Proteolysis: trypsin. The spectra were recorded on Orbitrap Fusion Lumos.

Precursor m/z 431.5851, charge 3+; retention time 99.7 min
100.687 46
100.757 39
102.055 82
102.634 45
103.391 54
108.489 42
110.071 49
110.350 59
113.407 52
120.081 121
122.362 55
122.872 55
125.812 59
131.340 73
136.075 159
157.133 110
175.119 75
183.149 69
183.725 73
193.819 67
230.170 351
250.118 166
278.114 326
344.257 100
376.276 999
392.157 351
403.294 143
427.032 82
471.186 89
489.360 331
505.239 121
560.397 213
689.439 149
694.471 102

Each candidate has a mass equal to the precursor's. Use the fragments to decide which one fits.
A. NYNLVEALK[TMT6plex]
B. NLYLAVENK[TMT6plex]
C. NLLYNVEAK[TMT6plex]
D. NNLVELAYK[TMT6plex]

NYNLVEALK[TMT6plex], labeled A.

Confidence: 99%
Matched peaks: 102.055 [immonium E] | 136.075 [immonium Y] | 230.170 [whole tag] | 250.118 [a2] | 278.114 [b2] | 376.276 [y1] | 392.157 [b3] | 489.360 [y2] | 505.239 [b4] | 560.397 [y3] | 689.439 [y4]